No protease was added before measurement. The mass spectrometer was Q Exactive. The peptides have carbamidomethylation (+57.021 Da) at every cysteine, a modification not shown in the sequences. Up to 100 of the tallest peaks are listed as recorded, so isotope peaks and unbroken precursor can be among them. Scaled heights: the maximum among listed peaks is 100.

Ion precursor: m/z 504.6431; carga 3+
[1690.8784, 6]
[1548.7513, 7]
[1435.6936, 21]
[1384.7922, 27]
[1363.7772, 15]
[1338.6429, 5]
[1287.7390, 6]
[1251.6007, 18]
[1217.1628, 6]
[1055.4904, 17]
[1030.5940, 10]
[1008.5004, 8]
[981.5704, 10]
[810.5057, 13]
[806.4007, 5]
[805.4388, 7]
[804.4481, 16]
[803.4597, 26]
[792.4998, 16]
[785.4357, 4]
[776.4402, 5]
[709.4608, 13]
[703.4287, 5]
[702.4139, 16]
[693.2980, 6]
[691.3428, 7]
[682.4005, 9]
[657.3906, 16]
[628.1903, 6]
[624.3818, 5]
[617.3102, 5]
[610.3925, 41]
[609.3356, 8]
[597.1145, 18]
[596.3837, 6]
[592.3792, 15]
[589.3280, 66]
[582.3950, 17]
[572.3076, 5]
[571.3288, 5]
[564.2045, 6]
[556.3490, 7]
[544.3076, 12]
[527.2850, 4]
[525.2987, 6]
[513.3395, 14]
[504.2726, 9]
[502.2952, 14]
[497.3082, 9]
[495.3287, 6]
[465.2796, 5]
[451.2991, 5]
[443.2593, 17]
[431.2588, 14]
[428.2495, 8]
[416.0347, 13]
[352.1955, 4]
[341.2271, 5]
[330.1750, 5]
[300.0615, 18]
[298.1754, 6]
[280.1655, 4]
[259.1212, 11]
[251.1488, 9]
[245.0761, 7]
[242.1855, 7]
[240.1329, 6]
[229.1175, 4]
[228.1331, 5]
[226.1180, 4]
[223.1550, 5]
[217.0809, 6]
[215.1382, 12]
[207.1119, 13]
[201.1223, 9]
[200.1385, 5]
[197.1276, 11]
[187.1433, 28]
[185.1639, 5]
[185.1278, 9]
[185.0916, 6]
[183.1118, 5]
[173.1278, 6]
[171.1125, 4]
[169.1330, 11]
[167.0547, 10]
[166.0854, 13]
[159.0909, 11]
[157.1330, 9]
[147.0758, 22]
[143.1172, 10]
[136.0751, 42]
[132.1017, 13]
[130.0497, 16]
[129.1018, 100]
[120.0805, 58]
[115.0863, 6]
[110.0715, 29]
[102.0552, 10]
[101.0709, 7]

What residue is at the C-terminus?
The residue is glutamine (Q).

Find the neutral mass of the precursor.
1510.907 Da [(m/z − 1.00728) × 3].

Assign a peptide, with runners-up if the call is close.
IKLASPVTLSKNIQ (near certain, 98%)

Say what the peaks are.
y1 (147.08), y4 (502.30), y5 (589.33), y6 (702.41), y7 (803.46), b2 (242.19), b5 (513.34), b6 (610.39), b7 (709.46), b8 (810.51), y1-NH3 (130.05), y5-NH3 (572.31), y8-NH3^2 (443.26), y9-H2O (981.57), b3-H2O^2 (169.13), b5-H2O (495.33), b6-H2O (592.38), b8-H2O (792.50), a6 (582.40), int(PVT-H2O) (280.17), int(PVT) (298.18), int(SKN) (330.18), immonium Q (101.07)

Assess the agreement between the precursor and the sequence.
The m/z should be 504.6434 in theory, so the error is -0.5 ppm.